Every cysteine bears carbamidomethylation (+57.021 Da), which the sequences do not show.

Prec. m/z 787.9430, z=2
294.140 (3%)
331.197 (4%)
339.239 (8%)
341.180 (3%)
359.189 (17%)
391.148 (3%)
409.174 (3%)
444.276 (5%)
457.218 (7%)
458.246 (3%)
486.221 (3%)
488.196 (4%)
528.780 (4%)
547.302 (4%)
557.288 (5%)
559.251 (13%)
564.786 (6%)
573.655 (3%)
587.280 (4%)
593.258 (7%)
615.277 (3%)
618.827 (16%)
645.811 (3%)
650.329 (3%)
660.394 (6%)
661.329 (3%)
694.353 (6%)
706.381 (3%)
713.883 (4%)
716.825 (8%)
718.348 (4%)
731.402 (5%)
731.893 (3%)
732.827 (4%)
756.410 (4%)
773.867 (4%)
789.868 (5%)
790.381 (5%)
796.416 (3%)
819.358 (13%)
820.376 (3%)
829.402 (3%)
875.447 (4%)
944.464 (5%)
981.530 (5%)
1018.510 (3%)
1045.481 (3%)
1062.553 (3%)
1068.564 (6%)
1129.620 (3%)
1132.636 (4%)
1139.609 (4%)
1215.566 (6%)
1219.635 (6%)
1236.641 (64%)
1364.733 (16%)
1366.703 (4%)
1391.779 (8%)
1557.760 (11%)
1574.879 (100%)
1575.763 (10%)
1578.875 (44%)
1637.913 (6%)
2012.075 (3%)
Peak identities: 339.239: b3; 409.174: int. ASYS; 458.246: b9^2+; 547.302: y5; 618.827: y12^2+; 660.394: y6; 706.381: b14-NH3^2+; 981.530: y9; 1068.564: y10; 1129.620: b11; 1139.609: y11; 1219.635: y12-NH3; 1236.641: y12; 1364.733: y13; 1574.879: prec
Candidates:
1) [Delta:H(2)C(2)]-LAKPASYSAITEAVK, 65%
2) another sequence or form, 35%
Measured neutral mass: 1573.871 Da

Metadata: The sample was taken from Mus musculus. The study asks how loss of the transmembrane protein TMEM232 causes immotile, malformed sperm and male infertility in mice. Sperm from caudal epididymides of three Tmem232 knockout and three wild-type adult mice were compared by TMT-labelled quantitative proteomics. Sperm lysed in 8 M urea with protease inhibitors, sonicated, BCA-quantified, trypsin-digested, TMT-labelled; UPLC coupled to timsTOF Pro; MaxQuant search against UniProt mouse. Sample conditions: material: sperm from caudal epididymis; time: 8 weeks old; multiplexed genotypes: Tmem232 knockout and wild type. Protease: trypsin. The instrument was timsTOF Pro. Fragment m/z values are singly charged equivalents where a charge could be assigned, and as recorded otherwise.